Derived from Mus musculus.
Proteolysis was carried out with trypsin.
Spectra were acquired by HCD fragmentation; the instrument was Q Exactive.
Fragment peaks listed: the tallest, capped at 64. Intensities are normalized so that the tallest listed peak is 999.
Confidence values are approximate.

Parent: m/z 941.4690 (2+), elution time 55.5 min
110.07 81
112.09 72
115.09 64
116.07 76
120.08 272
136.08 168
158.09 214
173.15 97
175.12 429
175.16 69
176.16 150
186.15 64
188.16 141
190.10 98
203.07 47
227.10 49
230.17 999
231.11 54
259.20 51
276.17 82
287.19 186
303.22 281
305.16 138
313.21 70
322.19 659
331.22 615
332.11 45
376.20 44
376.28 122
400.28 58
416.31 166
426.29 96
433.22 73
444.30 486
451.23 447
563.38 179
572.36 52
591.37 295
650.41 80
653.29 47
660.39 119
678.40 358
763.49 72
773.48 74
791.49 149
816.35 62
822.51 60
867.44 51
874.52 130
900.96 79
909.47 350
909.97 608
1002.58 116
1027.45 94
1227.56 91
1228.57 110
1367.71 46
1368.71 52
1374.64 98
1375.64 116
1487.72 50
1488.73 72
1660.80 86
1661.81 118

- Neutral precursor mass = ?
  First m/z − 1.00728, then × 2: 1880.923 Da.

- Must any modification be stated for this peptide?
  Yes, report a TMT 6/10/11-plex tag on the N-terminus and oxidation on M6.

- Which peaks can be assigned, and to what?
  112.09 = immonium R-NH3; 120.08 = immonium F; 136.08 = immonium Y; 158.09 = y1-NH3; 175.12 = y1; 203.07 = int SD; 230.17 = cleaved tag; 303.22 = a1; 305.16 = y2-NH3; 322.19 = y2; 331.22 = b1; 332.11 = int SDE; 416.31 = a2; 426.29 = b2-H2O; 433.22 = y3-H2O; 444.30 = b2; 451.23 = y3; 563.38 = a3; 591.37 = b3; 650.41 = a4; 653.29 = y5; 660.39 = b4-H2O; 678.40 = b4; 763.49 = a5; 773.48 = b5-H2O; 791.49 = b5; 816.35 = y6; 874.52 = b6-CH4SO; 909.47 = precursor-CH4SO++; 909.97 = precursor-CH4SO++ M+1; 1002.58 = b7-CH4SO; 1027.45 = y8-CH4SO; 1227.56 = y10-CH4SO; 1228.57 = y10-CH4SO M+1; 1367.71 = b10-CH4SO; 1368.71 = b10-CH4SO M+1; 1374.64 = y11-CH4SO; 1375.64 = y11-CH4SO M+1; 1487.72 = y12-CH4SO; 1488.73 = y12-CH4SO M+1

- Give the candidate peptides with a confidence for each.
  (tmt)-TLFSLM(ox)QYSDEFR, probability 99%